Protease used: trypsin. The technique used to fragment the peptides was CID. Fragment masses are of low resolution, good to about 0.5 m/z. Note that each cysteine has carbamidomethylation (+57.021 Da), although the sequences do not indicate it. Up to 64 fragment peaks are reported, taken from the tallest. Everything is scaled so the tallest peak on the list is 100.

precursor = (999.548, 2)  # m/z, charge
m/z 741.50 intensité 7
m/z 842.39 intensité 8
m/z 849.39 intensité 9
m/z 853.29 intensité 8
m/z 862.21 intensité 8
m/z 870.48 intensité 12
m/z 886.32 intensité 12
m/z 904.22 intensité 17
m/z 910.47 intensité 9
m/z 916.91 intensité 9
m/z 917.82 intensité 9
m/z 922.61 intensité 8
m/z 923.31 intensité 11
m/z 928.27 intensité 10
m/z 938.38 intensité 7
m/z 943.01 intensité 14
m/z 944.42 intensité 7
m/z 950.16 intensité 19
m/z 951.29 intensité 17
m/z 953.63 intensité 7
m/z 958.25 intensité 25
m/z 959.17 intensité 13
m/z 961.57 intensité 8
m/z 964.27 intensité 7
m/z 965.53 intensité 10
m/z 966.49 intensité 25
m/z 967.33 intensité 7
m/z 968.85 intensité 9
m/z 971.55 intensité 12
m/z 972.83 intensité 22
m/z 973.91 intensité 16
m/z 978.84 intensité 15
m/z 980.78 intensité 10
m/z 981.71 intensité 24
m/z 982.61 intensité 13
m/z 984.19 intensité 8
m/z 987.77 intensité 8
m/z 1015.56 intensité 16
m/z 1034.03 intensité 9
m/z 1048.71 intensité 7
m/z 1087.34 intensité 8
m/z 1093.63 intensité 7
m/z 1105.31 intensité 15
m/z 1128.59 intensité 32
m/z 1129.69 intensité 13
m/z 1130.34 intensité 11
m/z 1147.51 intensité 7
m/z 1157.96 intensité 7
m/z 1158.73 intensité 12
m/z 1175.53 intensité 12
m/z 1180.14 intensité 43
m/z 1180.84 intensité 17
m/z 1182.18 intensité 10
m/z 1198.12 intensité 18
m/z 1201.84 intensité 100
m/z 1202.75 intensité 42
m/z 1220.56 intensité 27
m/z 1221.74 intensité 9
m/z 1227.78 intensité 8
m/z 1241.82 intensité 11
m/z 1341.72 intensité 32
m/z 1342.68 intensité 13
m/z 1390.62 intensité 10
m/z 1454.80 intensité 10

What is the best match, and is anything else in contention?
{"LPFGEINVLEENLELIR": 0.99}

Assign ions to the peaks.
842.39 -> a8 | 853.29 -> b8-NH3 | 870.48 -> b8 | 886.32 -> y7 | 943.01 -> y16^2 | 965.53 -> b9-H2O | 966.49 -> b9-NH3 | 967.33 -> b9-NH3 iso1 | 1015.56 -> y8 | 1128.59 -> y9 | 1129.69 -> y9 iso1 | 1227.78 -> y10 | 1241.82 -> b11 | 1341.72 -> y11 | 1342.68 -> y11 iso1 | 1454.80 -> y12

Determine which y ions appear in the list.
y7, y8, y9, y10, y11, y12 and y16.